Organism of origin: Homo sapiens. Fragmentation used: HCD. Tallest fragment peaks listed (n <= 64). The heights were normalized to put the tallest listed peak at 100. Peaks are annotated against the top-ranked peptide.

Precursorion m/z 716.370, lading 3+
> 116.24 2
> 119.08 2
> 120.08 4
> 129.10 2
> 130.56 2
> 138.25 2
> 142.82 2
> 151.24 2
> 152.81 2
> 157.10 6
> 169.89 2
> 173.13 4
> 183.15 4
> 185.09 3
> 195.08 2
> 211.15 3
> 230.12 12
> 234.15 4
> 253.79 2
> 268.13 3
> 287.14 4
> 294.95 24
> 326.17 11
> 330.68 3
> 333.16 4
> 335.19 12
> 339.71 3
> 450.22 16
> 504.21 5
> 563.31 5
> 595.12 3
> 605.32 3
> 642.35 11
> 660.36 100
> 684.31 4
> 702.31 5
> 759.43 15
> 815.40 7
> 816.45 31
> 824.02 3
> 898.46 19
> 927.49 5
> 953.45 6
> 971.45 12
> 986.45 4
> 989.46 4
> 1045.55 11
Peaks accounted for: 234.15: y2, 335.19: y3, 450.22: y4, 563.31: y5, 660.36: y6, 330.68: y6++, 759.43: y7, 816.45: y8, 1045.55: y10, 185.09: b2, 504.21: b5, 702.31: b7, 815.40: b8, 989.46: b10, 129.10: y1-H2O, 642.35: y6-H2O, 927.49: y9-NH3, 268.13: b3-H2O, 684.31: b7-H2O, 971.45: b10-H2O, 157.10: a2, 183.15: int. PL-CO, 211.15: int. PL, 230.12: int. TQ, 287.14: int. TQG, 326.17: int. PLD
Peptide call: SPTMSPTLSSITQGVPLDTSK, confident, 99%
Modifications: none
Chemical formula: C91H155N23O34S
Calculated monoisotopic mass: 2146.0828 Da
Explained intensity: 75%
Protein: CREB-regulated transcription coactivator 2 (CRTC2, Q53ET0)
Location: 456-476
Organism: Homo sapiens
Residues the ladder does not order: S1-P2, T3-S5, P6-T7, T12-Q13, S20-K21